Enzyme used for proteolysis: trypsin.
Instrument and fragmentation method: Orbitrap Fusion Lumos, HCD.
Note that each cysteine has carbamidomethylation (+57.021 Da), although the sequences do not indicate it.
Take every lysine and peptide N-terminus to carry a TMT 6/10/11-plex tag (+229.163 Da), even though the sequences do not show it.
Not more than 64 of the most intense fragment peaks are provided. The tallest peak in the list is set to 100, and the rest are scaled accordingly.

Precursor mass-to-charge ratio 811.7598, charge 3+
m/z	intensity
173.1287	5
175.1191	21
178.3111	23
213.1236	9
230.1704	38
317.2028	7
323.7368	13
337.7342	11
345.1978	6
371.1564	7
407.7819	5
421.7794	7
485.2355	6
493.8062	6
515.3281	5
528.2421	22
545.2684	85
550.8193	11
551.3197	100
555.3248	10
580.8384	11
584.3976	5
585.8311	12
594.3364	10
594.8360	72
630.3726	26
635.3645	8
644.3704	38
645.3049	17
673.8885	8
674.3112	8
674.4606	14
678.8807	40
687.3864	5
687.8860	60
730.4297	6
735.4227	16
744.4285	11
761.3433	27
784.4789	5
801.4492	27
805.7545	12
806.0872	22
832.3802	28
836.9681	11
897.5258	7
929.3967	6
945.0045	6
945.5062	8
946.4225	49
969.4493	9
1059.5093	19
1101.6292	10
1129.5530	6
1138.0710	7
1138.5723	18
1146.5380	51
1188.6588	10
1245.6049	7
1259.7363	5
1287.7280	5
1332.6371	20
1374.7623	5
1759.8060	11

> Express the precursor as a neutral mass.
By the relation M = (m/z − 1.00728) × 3, M is 2432.258 Da.

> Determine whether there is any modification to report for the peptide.
No modification to report.

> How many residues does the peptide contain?
It has 20 residues.

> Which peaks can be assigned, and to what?
175.1191,y1
545.2684,y5
674.3112,y6
761.3433,y7
832.3802,y8
946.4225,y9
1059.5093,y10
1146.5380,y11
1245.6049,y12
1332.6371,y13
1759.8060,y18
317.2028,b1
674.4606,b2
337.7342,b2^2
421.7794,b4^2
493.8062,b6^2
1101.6292,b7
551.3197,b7^2
1188.6588,b8
594.8360,b8^2
1287.7280,b9
644.3704,b9^2
1374.7623,b10
687.8860,b10^2
744.4285,b11^2
801.4492,b12^2
836.9681,b13^2
945.0045,b15^2
528.2421,y5-NH3
929.3967,y9-NH3
585.8311,b8-H2O^2
635.3645,b9-H2O^2
678.8807,b10-H2O^2
735.4227,b11-H2O^2
1259.7363,a9
805.7545,precursor-H2O^3
806.0872,precursor-NH3^3
371.1564,internal-SEPG
230.1704,cleaved tag
945.5062,b15^2+i

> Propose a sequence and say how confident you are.
SKPAGSDSVSLNASEPGSER (almost certain, 99%)

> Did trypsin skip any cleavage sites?
Zero.

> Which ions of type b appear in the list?
b1, b2, b4, b6, b7, b8, b9, b10, b11, b12, b13 and b15.

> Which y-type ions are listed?
y1, y5, y6, y7, y8, y9, y10, y11, y12, y13 and y18.